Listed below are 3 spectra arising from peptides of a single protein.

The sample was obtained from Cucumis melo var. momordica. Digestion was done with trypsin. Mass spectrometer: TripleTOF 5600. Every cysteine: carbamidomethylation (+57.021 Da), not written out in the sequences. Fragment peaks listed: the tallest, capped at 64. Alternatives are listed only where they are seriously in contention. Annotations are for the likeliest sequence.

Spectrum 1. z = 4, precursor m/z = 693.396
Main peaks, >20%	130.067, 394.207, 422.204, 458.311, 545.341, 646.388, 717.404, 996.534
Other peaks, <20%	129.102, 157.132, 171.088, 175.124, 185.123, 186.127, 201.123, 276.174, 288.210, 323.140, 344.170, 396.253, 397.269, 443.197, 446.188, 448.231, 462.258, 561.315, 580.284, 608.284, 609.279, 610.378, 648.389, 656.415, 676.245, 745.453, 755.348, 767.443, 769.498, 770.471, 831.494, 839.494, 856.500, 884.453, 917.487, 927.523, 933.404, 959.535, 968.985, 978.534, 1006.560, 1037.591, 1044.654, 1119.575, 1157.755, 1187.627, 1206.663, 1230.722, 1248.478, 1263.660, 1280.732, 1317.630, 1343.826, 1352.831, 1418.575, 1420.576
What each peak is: {"201.12": "int(IS)", "323.14": "b_3", "394.21": "a_4", "422.20": "b_4", "458.31": "y_4", "545.34": "y_5", "580.28": "a_5", "608.28": "b_5", "646.39": "y_6", "656.42": "int(PLGKFI)", "745.45": "y_7", "755.35": "b_6", "839.49": "y_16²⁺", "978.53": "b_8-H2O", "996.53": "b_8", "1006.56": "y_10", "1206.66": "b_10"}
Candidate: [-17.0265]-QPNVWFKIPLGKFIISSSVTSGIIR (secure, 99%)

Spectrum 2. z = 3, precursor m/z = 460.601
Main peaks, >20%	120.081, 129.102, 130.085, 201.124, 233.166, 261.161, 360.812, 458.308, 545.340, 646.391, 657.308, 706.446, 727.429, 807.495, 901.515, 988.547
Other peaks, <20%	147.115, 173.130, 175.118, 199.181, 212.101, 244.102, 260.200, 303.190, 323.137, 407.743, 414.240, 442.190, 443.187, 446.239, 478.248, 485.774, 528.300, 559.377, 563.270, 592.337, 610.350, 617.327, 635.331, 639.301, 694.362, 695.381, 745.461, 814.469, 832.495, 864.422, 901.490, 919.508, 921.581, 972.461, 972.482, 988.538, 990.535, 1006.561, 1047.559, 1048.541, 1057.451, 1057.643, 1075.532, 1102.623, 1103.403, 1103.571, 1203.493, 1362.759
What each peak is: {"120.08": "imm(F)", "173.13": "int(IS-CO)", "175.12": "y_1", "201.12": "int(IS)", "233.17": "a_2", "261.16": "b_2", "407.74": "y_8-H2O²⁺", "458.31": "y_4", "545.34": "y_5", "617.33": "b_6-H2O", "635.33": "b_6", "646.39": "y_6", "745.46": "y_7", "814.47": "y_8-H2O", "832.50": "y_8", "901.52": "y_9-H2O", "919.51": "y_9", "988.54": "y_10-H2O", "1006.56": "y_10", "1102.62": "y_11-NH3"}
Candidate: FIISSSVTSGIIR (secure, 99%)

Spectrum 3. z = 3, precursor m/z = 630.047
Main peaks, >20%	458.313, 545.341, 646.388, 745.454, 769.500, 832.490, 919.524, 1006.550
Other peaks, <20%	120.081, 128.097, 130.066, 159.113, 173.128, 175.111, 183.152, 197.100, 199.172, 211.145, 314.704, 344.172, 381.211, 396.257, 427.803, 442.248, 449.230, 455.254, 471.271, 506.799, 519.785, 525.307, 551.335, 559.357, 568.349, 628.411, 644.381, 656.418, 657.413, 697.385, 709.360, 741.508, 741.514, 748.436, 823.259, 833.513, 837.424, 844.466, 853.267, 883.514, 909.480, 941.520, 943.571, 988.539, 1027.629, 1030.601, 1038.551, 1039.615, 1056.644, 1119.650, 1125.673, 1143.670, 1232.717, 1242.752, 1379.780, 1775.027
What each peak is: {"120.08": "imm(F)", "183.15": "a_2", "211.15": "b_2", "458.31": "y_4", "545.34": "y_5", "646.39": "y_6", "656.42": "b_6", "745.45": "y_7", "769.50": "b_7", "832.49": "y_8", "919.52": "y_9", "988.54": "y_10-H2O", "1006.55": "y_10", "1039.62": "b_10-NH3", "1056.64": "b_10", "1119.65": "y_11", "1125.67": "b_11-H2O", "1143.67": "b_11", "1232.72": "y_12", "1242.75": "b_12", "1379.78": "y_13", "1775.03": "y_17"}
Candidate: IPLGKFIISSSVTSGIIR (secure, 99%)

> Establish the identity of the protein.
17 kDa phloem lectin Lec17-3 (E5676_scaffold726G00230, A0A5D3B9Y6).

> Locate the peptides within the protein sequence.
QPNVWFKIPLGKFIISSSVTSGIIR (53-77), IPLGKFIISSSVTSGIIR (60-77), FIISSSVTSGIIR (65-77).

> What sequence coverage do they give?
Residue count: 25 covered of 100 total (25%).